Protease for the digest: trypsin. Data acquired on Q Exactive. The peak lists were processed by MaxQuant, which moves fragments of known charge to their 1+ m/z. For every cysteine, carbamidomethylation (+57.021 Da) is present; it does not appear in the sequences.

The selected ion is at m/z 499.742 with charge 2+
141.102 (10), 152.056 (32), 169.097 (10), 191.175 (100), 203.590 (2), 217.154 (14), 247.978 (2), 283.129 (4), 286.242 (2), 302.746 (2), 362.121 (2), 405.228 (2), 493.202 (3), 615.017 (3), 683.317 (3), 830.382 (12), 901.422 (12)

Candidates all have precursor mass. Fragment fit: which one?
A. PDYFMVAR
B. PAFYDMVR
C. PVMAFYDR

(B)
Matching b and y ions: 1 for A, 5 for B and 1 for C.

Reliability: 0.99
Identified fragments:
- 405.228: y3
- 683.317: y5
- 830.382: y6
- 901.422: y7
- 169.097: b2
- 141.102: a2